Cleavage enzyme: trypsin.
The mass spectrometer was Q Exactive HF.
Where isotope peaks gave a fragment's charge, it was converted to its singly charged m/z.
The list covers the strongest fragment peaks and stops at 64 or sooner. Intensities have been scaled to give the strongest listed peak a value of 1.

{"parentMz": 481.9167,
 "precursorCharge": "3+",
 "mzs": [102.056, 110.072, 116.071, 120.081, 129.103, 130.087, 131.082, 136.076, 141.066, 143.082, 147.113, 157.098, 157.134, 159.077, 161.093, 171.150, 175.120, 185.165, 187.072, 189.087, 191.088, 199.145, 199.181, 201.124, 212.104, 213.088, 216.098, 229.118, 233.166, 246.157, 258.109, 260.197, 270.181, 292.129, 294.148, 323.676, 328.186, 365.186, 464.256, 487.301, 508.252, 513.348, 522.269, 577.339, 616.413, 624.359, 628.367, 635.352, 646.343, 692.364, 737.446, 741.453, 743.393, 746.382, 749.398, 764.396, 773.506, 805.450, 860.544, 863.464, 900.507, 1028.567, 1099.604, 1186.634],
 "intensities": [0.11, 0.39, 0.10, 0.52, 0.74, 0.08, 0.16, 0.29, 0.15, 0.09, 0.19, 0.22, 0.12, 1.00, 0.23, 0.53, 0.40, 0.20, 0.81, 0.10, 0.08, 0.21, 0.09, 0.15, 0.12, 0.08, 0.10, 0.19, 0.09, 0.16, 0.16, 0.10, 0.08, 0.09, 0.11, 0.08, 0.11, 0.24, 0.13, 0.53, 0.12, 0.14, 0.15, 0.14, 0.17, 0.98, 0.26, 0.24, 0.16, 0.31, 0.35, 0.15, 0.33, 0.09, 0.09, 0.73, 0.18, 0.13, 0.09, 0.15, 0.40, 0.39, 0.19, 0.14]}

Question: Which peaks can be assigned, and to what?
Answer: 175.120: y(1), 246.157: y(2), 487.301: y(5), 624.359: y(6), 737.446: y(7), 900.507: y(8), 1028.567: y(10), 1099.604: y(11), 1186.634: y(12), 187.072: b(2), 258.109: b(3), 159.077: a(2), 143.082: internal AA, 216.098: internal SAG, 292.129: internal GAY, 110.072: imm. H, 136.076: imm. Y

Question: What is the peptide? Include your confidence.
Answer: DAASAGAYLHGLAAR [99%]